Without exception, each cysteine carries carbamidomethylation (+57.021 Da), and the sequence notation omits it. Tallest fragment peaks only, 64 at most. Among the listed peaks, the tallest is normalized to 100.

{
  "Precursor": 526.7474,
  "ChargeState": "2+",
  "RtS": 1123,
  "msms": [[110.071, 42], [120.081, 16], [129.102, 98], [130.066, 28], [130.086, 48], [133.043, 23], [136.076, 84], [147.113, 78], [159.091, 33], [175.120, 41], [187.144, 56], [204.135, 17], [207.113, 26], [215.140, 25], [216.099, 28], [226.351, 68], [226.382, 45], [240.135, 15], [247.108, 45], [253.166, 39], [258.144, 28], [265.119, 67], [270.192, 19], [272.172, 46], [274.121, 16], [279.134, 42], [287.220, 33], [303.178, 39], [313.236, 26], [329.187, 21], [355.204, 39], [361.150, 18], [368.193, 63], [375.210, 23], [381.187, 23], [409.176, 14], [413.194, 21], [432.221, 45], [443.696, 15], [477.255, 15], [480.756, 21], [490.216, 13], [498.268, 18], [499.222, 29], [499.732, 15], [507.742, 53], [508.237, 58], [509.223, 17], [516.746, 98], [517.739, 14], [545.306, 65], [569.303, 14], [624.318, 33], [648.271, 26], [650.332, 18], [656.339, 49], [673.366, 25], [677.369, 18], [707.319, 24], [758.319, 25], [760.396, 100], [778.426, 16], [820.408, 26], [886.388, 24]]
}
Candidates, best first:
#1 CNTTVCLGK (90%)
Theoretical neutral mass: 1051.4791 Da
Backbone bonds with an ion: 5 of 8
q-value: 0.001
Stretches of unproven order: C1-N2, T4-V5, C6-L7
Explained peaks:
129.102	y1-H2O
130.086	y1-NH3
133.043	a1
147.113	y1
204.135	y2
477.255	y4
517.739	precursor-H2O++
677.369	y6
760.396	y7-H2O
778.426	y7

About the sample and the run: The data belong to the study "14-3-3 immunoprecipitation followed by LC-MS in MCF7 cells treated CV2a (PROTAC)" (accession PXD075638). The sample was prepared from Homo sapiens. The sample: strain: MCF7; material: cells; extract: pan-14-3-3 immunoprecipitation. The protease used was trypsin. The spectra come from Orbitrap Exploris 480, and fragmentation was by HCD.